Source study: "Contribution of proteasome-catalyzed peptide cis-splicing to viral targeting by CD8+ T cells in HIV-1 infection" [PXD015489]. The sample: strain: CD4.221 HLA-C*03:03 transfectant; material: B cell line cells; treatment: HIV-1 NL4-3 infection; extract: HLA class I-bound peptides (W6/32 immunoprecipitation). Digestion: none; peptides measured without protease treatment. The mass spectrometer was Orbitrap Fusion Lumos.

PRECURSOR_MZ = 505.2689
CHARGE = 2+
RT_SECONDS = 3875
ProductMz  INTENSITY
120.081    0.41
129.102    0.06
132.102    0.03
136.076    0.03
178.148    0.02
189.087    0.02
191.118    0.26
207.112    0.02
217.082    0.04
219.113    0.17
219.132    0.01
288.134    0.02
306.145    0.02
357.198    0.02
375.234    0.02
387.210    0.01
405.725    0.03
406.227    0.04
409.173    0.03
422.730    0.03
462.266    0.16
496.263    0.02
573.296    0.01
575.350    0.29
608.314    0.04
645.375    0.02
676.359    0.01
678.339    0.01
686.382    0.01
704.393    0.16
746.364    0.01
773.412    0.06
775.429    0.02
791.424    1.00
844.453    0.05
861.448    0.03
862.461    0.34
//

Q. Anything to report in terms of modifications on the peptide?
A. No, nothing to report.

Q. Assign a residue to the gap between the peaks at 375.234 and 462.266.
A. That is a gap of 87.032, so it matches serine (S) (residue mass 87.032).

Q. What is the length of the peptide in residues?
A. 9 amino acid residues.

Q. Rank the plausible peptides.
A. FASELSRSL - 99%

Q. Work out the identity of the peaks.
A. y7 791.42, imm F 120.08, y8 862.46, y5 575.35, a2 191.12, b2 219.11, y4 462.27, y6 704.39, y7-18 773.41, y8-18 844.45, int(SE) 217.08, y1 132.10, y8-18^2+ 422.73, int(SE-28) 189.09, p-18^2+ 496.26, y3 375.23, b3 306.15, b3-18 288.13, y6-18 686.38, y2 219.13, y7-18^2+ 387.21

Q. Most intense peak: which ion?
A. You are looking at y7 at m/z 791.424, which corresponds to the last 7 residues (SELSRSL), charge 1+.